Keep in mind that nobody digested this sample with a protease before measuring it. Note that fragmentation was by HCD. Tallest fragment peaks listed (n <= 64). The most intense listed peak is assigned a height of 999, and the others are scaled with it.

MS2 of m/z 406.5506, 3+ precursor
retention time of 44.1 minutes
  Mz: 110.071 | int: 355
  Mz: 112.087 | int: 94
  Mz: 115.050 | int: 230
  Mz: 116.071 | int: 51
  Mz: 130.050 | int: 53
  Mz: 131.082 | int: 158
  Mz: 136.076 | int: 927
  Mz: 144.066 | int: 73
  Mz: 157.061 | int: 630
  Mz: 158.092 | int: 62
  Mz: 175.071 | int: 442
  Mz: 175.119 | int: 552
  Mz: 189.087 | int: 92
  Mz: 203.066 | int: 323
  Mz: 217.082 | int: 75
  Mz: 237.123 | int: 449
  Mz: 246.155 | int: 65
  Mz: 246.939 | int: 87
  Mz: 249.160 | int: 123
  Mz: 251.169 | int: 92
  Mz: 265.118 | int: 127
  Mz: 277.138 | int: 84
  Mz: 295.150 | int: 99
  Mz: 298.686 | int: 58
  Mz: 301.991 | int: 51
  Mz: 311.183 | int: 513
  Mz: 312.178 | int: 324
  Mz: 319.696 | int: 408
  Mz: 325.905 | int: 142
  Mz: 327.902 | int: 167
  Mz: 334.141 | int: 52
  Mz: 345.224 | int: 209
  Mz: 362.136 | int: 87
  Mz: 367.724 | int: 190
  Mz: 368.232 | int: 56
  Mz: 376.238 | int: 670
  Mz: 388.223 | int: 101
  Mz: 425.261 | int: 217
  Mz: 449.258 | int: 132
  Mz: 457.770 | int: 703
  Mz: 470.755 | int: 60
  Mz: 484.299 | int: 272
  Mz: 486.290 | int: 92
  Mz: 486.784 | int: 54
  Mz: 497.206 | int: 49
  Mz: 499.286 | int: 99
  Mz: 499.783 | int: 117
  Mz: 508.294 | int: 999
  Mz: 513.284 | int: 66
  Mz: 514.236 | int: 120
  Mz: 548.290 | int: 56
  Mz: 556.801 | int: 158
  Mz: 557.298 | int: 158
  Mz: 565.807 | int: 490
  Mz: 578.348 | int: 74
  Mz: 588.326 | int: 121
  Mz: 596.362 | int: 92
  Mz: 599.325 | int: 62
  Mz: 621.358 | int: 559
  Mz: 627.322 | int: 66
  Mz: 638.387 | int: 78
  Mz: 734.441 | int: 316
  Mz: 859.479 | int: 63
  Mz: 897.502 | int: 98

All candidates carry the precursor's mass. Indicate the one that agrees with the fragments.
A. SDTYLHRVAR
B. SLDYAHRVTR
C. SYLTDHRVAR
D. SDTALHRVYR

SDTYLHRVAR, candidate A.

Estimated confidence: 99%
Peak identities: {"110.07": "imm H", "112.09": "imm R-NH3", "136.08": "imm Y", "158.09": "y1-NH3", "175.07": "a2", "175.12": "y1", "189.09": "internal DT-CO", "203.07": "b2", "217.08": "internal DT", "237.12": "internal TY-CO", "246.16": "y2", "251.17": "y4++", "265.12": "internal TY", "311.18": "y5-NH3++", "319.70": "y5++", "345.22": "y3", "367.72": "y6-NH3++", "376.24": "y6++", "449.26": "y7-NH3++", "457.77": "y7++", "484.30": "y4-NH3", "499.29": "y8-H2O++", "499.78": "y8-NH3++", "508.29": "y8++", "556.80": "y9-H2O++", "557.30": "y9-NH3++", "565.81": "y9++", "621.36": "y5-NH3", "638.39": "y5", "734.44": "y6-NH3", "897.50": "y7-NH3"}